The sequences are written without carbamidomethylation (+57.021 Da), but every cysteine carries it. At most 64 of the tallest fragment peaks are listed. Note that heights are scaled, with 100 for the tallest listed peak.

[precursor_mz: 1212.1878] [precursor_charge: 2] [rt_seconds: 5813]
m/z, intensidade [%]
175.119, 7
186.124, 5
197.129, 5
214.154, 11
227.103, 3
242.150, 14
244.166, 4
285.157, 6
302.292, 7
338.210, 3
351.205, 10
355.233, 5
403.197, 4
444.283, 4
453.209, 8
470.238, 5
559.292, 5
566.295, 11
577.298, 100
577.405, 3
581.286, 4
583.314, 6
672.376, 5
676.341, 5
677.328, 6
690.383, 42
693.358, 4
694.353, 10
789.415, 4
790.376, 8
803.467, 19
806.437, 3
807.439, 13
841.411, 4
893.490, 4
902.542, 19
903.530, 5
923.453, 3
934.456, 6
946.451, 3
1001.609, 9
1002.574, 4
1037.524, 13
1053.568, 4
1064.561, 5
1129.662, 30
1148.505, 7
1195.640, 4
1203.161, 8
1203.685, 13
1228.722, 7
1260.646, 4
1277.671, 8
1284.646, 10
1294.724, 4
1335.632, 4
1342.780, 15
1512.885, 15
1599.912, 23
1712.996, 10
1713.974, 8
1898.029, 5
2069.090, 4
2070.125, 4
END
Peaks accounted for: [(351.205, "y3"), (577.298, "y5"), (690.383, "y6"), (803.467, "y7"), (902.542, "y8"), (1001.609, "y9"), (1129.662, "y11"), (1228.722, "y12"), (1342.780, "y13"), (1512.885, "y15"), (1599.912, "y16"), (1712.996, "y17"), (242.150, "b2"), (355.233, "b3"), (583.314, "b6"), (1195.640, "b12"), (1294.724, "b13"), (559.292, "y5-H2O"), (672.376, "y6-H2O"), (338.210, "b3-NH3"), (566.295, "b6-NH3"), (693.358, "b7-H2O"), (694.353, "b7-NH3"), (806.437, "b8-H2O"), (807.439, "b8-NH3"), (893.490, "b9-H2O"), (1064.561, "b11-NH3"), (1277.671, "b13-NH3"), (214.154, "a2"), (1203.161, "p-H2O++"), (1203.685, "p-NH3++"), (227.103, "internal-PE"), (285.157, "internal-LGN")]
Ranked matches: {"QILGNGQLSGLNVGAVVILPEGFK": "99%"}
Formula: C110H183N29O32 | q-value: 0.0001 | From protein: Cytochrome f (petA, D1J7B1) | Protein positions: 90-113 | Measured neutral mass: 2422.361 Da | Order taken from the database: Q1-I2, G4-G6, G10-L11, G14-A15, P20-E21, G22-K24

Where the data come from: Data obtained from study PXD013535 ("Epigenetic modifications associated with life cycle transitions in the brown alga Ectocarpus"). The biological material was derived from Ectocarpus siliculosus. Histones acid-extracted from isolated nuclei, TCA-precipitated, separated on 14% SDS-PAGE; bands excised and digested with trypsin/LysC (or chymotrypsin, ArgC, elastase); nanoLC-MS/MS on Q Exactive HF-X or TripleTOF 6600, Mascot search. Digestion enzyme: trypsin. Instrument: Q Exactive HF-X (fragmentation by HCD).